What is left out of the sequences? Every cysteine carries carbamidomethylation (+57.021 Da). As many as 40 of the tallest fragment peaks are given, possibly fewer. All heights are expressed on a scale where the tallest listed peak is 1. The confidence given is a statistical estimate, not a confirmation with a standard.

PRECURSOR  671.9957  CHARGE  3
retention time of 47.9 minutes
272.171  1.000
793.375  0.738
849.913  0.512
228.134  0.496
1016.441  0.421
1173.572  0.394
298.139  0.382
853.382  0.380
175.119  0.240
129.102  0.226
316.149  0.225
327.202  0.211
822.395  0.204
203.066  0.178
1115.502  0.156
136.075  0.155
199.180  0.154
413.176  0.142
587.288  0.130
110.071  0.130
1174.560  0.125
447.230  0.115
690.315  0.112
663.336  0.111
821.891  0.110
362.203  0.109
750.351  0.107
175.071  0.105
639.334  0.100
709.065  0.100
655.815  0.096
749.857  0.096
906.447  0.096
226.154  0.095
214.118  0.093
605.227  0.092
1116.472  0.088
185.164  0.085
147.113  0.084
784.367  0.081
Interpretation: DSLLSSTHPGDDDKALSQK, probability 90%
Chemical formula: C83H136N24O34
Error: +0.1 ppm
Explained intensity: 44%
Cleavages seen: 8 of 18
Neutral mass: 2012.965 Da
Assigned peaks: y1 (147.113), y3 (362.203), y11 (1173.572), y11++ (587.288), y12++ (655.815), y14++ (749.857), y15++ (793.375), y16++ (849.913), y17++ (906.447), b2 (203.066), b3 (316.149), y1-H2O (129.102), y15-H2O++ (784.367), b3-H2O (298.139), a2 (175.071), int SSTH (413.176), H immonium (110.071)

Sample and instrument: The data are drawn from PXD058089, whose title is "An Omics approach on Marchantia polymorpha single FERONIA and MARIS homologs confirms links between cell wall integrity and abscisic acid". Taxonomy: Marchantia polymorpha. Experimental condition: run type: fraction series; material: thallus with rhizoids; pooled conditions: Tak-1, Tak-2, Mpfer-1, Mpmri-1; extract: strong cation exchange fractionation; fraction: SCX fraction 7. The proteins had been digested by trypsin. Recorded with HCD fragmentation (instrument: Q Exactive Plus).